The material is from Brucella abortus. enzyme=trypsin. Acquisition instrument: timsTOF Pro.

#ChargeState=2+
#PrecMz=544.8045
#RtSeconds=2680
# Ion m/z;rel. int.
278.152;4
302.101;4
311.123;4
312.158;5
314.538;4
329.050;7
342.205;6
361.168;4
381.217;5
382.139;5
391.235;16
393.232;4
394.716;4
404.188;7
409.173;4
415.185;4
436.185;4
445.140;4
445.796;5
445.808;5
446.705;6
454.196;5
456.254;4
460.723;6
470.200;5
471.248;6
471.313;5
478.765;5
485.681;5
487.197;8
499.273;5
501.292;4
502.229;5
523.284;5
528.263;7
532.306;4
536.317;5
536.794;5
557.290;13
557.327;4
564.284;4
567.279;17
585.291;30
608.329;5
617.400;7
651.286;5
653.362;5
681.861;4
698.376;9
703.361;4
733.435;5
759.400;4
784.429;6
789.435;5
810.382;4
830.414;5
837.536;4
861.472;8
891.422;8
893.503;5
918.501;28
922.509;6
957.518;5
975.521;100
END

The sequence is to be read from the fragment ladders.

The precursor at m/z 544.8045 with charge 2+ has a neutral mass of 1087.594 Da.

y ladder, read from the C-terminal end, beginning with water plus a proton (19.018):
y2 278.152: +259.134 = a gap (could be K + M, in either order)
y3 391.235: +113.083 = L/I
y5 617.400: +226.165 = possibly L/I + L/I
y7 861.472: +244.072 = a gap (could be D + E, or M(+15.99) + P, in either order)
y8 918.501: +57.029 = G
y9 975.521: +57.020 = G
Difference between MH+ and the last y ion: 113.08 = L/I

b ladder, starting at 1.007 for a proton, read from the N-terminus:
b ion 585.291: +584.284 = unidentified residues
b ion 698.376: +113.085 = L/I
Step from the last b ion to MH+ less water: 372.22 = unidentified residues

Given the precursor mass, the b ion at 585.291 and the y ion at 617.400 break bonds that are 113.08 apart: L/I

Reading, N- to C-terminus: LGG{244.072}LLL{259.134} (unresolved stretches are given as masses). Mass does not tell L from I, so L stands for either.

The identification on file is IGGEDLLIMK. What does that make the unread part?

ED weighs 244.070, for the gap of 244.072.
MK weighs 259.135, for the gap of 259.134.
Peptide mass: 1087.595 Da (calculated).

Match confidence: 0.99
Ion assignments: y2 at 278.152, y3 at 391.235, y5 at 617.400, y7 at 861.472, y8 at 918.501, y9 at 975.521, b6 at 585.291, b7 at 698.376, y9-H2O at 957.518, b5-H2O at 454.196, b6-H2O at 567.279, a6 at 557.290, GED internal at 302.101, DLL internal at 342.205, GEDL internal at 415.185, EDLL internal at 471.248